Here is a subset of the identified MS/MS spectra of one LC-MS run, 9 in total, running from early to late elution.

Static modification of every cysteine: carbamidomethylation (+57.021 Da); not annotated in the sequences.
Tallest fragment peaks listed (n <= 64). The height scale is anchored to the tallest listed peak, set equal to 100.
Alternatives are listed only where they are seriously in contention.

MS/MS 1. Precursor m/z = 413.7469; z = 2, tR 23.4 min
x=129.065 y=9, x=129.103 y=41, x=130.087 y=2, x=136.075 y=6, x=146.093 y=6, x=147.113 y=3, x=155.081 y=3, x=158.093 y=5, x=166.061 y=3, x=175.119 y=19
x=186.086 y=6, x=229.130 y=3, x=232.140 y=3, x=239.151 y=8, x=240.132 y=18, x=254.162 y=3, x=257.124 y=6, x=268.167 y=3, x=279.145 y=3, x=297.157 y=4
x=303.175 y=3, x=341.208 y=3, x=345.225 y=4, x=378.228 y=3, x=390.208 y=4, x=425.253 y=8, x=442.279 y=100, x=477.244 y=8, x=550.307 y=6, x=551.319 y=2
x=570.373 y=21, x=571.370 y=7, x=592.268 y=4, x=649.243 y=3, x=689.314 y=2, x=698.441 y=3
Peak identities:
129.065 → b2
155.081 → PG internal
158.093 → y1-NH3
175.119 → y1
186.086 → GQ internal
229.130 → a3
257.124 → b3
268.167 → PGL internal
341.208 → y6-NH3^2
345.225 → y3
378.228 → y7^2
425.253 → y4-NH3
442.279 → y4
570.373 → y5
698.441 → y6
Leading candidate: AGQKPGLR (prob. 99%)
Modifications: none | Chemical formula: C35H63N13O10 | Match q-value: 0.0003 | Protein's organism: Rattus norvegicus | Order not shown by the fragments: G6-L7

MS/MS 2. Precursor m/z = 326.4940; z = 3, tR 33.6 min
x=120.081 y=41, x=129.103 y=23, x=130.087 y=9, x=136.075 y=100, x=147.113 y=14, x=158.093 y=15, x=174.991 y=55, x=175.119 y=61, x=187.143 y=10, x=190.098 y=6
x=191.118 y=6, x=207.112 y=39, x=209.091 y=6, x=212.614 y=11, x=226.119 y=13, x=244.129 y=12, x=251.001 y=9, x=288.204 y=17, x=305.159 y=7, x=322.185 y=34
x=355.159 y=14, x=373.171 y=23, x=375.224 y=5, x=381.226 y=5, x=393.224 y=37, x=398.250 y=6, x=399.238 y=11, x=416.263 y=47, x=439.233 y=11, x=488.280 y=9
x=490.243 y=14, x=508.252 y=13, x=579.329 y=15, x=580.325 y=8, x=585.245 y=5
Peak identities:
120.081 → immonium F
158.093 → y1-NH3
175.119 → y1
226.119 → b2-H2O
244.129 → b2
305.159 → y2-NH3
322.185 → y2
355.159 → b3-H2O
373.171 → b3
393.224 → y3
490.243 → y4-H2O
508.252 → y4
585.245 → b5
Leading candidate: KDEPDAFR (prob. 99%)
Modifications: none | Chemical formula: C42H64N12O15 | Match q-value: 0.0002 | Protein's organism: Rattus norvegicus | Order not shown by the fragments: K1-D2

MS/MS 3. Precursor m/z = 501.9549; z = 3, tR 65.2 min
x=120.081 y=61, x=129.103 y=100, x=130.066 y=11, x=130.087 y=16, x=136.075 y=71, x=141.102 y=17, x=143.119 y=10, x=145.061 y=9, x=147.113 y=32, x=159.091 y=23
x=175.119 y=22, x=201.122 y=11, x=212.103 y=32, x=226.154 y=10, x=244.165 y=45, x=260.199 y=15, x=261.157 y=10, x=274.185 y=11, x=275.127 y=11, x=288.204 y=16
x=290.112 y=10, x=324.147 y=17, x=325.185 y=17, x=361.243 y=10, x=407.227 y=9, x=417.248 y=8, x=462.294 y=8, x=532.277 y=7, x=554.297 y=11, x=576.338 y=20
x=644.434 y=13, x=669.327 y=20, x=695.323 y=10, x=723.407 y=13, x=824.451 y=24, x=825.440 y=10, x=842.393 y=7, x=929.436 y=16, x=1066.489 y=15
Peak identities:
120.081 → immonium F
129.103 → y1-H2O
130.087 → y1-NH3
147.113 → y1
260.199 → y2
361.243 → y3
462.294 → y4
554.297 → PNLQT internal
576.338 → y5
723.407 → y6
824.451 → y7
Leading candidate: VKPNLQTFNTTLK (prob. 99%)
Modifications: none | Chemical formula: C68H114N18O20 | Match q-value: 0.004 | Order not shown by the fragments: V1-Q6

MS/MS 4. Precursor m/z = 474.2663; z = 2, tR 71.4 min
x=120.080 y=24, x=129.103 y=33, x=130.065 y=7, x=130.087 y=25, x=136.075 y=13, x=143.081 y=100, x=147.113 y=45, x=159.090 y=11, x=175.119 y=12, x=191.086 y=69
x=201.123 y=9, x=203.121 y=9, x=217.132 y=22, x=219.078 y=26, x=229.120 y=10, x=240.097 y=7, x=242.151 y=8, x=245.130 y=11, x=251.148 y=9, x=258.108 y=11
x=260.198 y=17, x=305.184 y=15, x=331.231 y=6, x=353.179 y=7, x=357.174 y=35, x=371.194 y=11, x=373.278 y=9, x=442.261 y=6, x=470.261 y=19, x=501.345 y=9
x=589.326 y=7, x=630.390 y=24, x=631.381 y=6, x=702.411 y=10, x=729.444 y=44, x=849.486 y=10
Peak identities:
129.103 → y1-H2O
130.087 → y1-NH3
147.113 → y1
191.086 → a2
219.078 → b2
260.198 → y2
371.194 → EQL internal
373.278 → y3
470.261 → VEQL internal
501.345 → y4
630.390 → y5
729.444 → y6
Leading candidate: SMVEQLIK (prob. 99%)
Modifications: none | Chemical formula: C41H74N10O13S | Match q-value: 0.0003 | Order not shown by the fragments: S1-M2

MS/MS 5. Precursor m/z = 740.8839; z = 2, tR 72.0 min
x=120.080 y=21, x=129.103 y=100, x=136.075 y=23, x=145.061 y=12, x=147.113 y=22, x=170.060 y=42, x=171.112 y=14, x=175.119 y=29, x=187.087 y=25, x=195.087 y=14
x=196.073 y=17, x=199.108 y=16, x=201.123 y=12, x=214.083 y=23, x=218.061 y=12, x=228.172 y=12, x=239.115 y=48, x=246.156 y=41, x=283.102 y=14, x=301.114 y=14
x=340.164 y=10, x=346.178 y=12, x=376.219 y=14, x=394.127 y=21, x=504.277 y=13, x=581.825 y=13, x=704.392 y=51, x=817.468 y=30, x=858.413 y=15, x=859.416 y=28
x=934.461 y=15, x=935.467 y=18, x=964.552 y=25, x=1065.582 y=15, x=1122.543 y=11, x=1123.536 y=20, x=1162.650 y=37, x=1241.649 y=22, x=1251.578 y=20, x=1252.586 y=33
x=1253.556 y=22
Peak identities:
120.080 → immonium F
129.103 → y1-H2O
145.061 → b2
147.113 → y1
201.123 → y2-NH3
214.083 → b3-H2O
301.114 → b4-H2O
346.178 → PTF internal
376.219 → y4
504.277 → y5
581.825 → y11^2
704.392 → y7
817.468 → y8
964.552 → y9
1065.582 → y10
1162.650 → y11
Leading candidate: GSSSPTFISIQSAAK (prob. 99%)
Modifications: none | Chemical formula: C64H105N17O23 | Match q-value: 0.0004 | Protein's organism: Rattus norvegicus | Order not shown by the fragments: G1-S2, S9-I10, S12-A14

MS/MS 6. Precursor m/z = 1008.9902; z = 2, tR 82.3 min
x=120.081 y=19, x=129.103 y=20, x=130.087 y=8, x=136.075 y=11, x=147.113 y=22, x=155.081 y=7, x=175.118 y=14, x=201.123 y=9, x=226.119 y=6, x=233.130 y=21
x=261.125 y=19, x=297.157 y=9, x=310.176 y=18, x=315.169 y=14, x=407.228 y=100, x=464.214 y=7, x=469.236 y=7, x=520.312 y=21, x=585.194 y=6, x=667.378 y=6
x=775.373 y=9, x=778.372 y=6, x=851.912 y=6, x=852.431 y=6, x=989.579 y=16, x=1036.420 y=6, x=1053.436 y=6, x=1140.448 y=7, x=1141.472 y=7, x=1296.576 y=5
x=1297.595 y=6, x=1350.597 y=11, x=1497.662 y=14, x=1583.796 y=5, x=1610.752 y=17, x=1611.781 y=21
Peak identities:
120.081 → immonium F
129.103 → y1-H2O
130.087 → y1-NH3
136.075 → immonium Y
147.113 → y1
155.081 → PG internal
233.130 → PY-CO internal
261.125 → PY internal
297.157 → b3-H2O
310.176 → y2
315.169 → b3
407.228 → y3
464.214 → PGPPD internal
469.236 → b5
520.312 → y4
585.194 → PPDCD internal
667.378 → y5
778.372 → b8
851.912 → y15^2
1053.436 → b10
1140.448 → b11
1350.597 → b13
1497.662 → b14
1610.752 → b15
Leading candidate: KGEPGPPDCDSPLFLPYK (prob. 99%)
Modifications: only the fixed ones | Chemical formula: C92H137N21O28S | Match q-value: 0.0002 | Protein's organism: Rattus norvegicus | Order not shown by the fragments: K1-E3, P4-G5, P6-D8, C9-D10, P12-L13

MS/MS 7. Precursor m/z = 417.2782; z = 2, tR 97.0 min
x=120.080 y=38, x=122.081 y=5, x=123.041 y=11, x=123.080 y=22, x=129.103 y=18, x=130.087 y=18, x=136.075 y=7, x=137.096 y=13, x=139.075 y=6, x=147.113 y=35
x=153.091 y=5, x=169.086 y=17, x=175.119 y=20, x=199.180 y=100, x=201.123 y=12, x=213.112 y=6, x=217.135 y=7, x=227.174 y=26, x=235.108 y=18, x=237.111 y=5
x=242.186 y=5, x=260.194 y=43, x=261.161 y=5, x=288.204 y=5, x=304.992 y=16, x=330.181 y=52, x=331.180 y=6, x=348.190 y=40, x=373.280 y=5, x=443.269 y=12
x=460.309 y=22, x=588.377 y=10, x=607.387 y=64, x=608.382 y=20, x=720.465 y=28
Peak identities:
120.080 → immonium F
129.103 → y1-H2O
130.087 → y1-NH3
147.113 → y1
199.180 → a2
201.123 → SI internal
227.174 → b2
235.108 → FS internal
242.186 → y2-H2O
260.194 → y2
261.161 → LF internal
330.181 → LFS-H2O internal
348.190 → LFS internal
373.280 → y3
443.269 → b4-H2O
460.309 → y4
607.387 → y5
720.465 → y6
Leading candidate: LLFSIIK (prob. 95%)
Modifications: none | Chemical formula: C42H72N8O9 | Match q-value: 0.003 | Order not shown by the fragments: none

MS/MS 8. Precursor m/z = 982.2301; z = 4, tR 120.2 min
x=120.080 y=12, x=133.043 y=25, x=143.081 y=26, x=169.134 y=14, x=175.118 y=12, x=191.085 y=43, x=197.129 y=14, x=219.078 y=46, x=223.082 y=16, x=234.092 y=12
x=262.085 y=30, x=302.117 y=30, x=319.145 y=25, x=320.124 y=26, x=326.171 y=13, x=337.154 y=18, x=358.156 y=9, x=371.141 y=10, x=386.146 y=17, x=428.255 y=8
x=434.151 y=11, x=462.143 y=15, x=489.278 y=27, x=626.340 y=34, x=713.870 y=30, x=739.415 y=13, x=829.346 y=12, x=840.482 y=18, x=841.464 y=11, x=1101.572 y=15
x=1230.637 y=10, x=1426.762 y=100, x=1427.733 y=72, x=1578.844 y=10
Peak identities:
120.080 → immonium F
133.043 → immonium C(cam)
169.134 → VP-CO internal
175.118 → y1
191.085 → a2
197.129 → VP internal
219.078 → b2
234.092 → TC-CO internal
262.085 → TC internal
302.117 → b3-H2O
320.124 → b3
326.171 → PVE internal
462.143 → b4-H2O
489.278 → y5
626.340 → y6
713.870 → y13^2
739.415 → y7
840.482 → y8
1101.572 → y10
1230.637 → y11
1426.762 → y13
Leading candidate: SMTCPSTGLEEDILTHIGNVASSVPVENFTIHGGLSR (prob. 90%)
Modifications: only the fixed ones | Chemical formula: C167H269N47O58S2 | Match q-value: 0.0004 | Order not shown by the fragments: S1-M2, C4-V24, P25-V26, N28-F29, G33-S36

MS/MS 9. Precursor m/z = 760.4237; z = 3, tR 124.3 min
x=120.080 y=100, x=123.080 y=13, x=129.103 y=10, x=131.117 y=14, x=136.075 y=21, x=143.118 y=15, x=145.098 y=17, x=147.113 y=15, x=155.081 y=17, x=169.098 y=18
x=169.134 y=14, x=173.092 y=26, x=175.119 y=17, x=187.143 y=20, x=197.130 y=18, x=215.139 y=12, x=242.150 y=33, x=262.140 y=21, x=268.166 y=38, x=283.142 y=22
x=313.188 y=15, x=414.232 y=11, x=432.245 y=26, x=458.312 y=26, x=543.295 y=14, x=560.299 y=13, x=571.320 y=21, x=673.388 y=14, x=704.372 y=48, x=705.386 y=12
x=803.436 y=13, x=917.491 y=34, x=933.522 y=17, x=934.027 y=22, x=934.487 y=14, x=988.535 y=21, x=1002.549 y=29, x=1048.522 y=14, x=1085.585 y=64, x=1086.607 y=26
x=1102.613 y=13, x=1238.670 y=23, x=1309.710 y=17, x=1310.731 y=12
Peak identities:
129.103 → y1-H2O
145.098 → a2
147.113 → y1
155.081 → b2-H2O
173.092 → b2
262.140 → y2
268.166 → b3-H2O
313.188 → LQA internal
414.232 → b4
432.245 → y4
560.299 → y5
673.388 → y6
933.522 → y18^2
934.027 → y18^2 13C
988.535 → y19-H2O^2
1002.549 → y9
1238.670 → y11
1309.710 → y12
Leading candidate: ATLQAASLTLAHVSELLQGIDK (prob. 90%)
Modifications: none | Chemical formula: C100H171N27O33 | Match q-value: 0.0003 | Protein's organism: Rattus norvegicus | Order not shown by the fragments: A1-T2, L3-Q4, A5-L10, H12-V13, S14-L16, G19-I20

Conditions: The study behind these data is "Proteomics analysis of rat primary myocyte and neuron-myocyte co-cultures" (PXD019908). Taxon: Rattus norvegicus. Sample conditions: material: neonatal cardiomyocyte and sympathetic neuron co-culture cells; treatment: co-culture with sympathetic stellate neurons. The protease used was trypsin. The instrument in this experiment was Q Exactive.